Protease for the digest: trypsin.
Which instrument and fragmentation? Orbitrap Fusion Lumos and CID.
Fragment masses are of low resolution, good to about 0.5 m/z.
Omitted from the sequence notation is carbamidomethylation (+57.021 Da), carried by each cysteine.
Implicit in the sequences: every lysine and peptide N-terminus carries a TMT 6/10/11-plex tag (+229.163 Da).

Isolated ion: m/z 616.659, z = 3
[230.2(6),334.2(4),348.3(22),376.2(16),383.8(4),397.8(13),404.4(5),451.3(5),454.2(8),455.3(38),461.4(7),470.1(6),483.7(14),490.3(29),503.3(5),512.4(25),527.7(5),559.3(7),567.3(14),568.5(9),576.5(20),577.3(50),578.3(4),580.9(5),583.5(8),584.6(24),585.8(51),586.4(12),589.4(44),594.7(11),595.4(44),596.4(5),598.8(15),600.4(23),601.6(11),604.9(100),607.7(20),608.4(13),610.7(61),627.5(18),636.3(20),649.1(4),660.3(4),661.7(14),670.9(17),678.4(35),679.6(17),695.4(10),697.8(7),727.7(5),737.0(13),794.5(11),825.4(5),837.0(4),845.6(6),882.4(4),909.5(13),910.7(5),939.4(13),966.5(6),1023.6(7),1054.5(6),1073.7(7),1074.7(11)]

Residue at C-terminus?
It is lysine (K).

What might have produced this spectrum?
  SHLQVDGGM[+15.9949]TSNK (confidence 0.99)

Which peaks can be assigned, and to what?
348.3	b4^2+
376.2	y1
397.8	b5^2+
454.2	b2
455.3	b6^2+
461.4	y7-H2O^2+
470.1	y7^2+
483.7	b7^2+
490.3	y2
503.3	b8-H2O^2+
512.4	b8^2+
527.7	y8^2+
559.3	y3-H2O
567.3	b3
577.3	y3
578.3	y3 M+1
585.8	b9^2+
610.7	precursor-H2O^3+
627.5	b10-H2O^2+
636.3	b10^2+
660.3	y4-H2O
670.9	b11-H2O^2+
678.4	y4
695.4	b4
697.8	y11^2+
737.0	b12^2+
794.5	b5
825.4	y5
882.4	y6
909.5	b6
910.7	b6 M+1
939.4	y7
966.5	b7
1023.6	b8
1054.5	y8

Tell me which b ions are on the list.
b2, b3, b4, b5, b6, b7, b8, b9, b10 and b12.

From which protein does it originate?
Glycerol kinase (Gk, Q63060), residues 426 to 438.

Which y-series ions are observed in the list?
y1, y2, y3, y4, y5, y6, y7, y8 and y11.

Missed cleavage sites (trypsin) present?
It has none.